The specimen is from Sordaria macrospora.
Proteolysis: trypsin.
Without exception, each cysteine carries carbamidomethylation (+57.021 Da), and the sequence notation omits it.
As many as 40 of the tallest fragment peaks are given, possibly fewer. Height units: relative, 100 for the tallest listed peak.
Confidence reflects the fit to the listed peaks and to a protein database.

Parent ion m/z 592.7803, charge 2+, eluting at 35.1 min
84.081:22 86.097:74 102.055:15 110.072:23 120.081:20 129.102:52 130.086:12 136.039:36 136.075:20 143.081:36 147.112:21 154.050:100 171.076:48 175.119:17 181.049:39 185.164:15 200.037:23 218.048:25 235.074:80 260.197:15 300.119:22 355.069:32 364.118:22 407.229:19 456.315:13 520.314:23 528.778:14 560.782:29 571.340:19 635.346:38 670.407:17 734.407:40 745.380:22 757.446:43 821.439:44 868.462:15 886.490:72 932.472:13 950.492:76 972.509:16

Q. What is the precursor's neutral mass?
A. Take the m/z, subtract 1.00728, multiply what remains by 2, and you get 1183.546 Da.

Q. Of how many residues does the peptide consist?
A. 10 amino acid residues.

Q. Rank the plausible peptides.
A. SM[Oxidation]ESVDLM[Oxidation]LK
Assignment confidence: 99%
Runners-up: n/a

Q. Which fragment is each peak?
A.
84.081  imm K-NH3
86.097  imm L/I
102.055  imm E
129.102  y1-H2O
130.086  y1-NH3
147.112  y1
171.076  b2-CH4SO
235.074  b2
260.197  y2
300.119  b3-CH4SO
364.118  b3
407.229  y3
456.315  y4-CH4SO
520.314  y4
560.782  precursor-CH4SO(2+)
571.340  y5-CH4SO
635.346  y5
670.407  y6-CH4SO
734.407  y6
757.446  y7-CH4SO
821.439  y7
886.490  y8-CH4SO
932.472  y8-H2O
950.492  y8

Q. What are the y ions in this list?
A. y1, y2, y3, y4, y5, y6, y7 and y8.

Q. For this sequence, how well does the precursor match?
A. The calculated m/z is 592.7805, so the error is -0.4 ppm.

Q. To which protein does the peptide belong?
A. Isotrichodermin C-15 hydroxylase (SMACR_01399, A0A8S8ZSR9), residues 261 to 270.

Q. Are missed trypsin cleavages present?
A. Zero missed sites.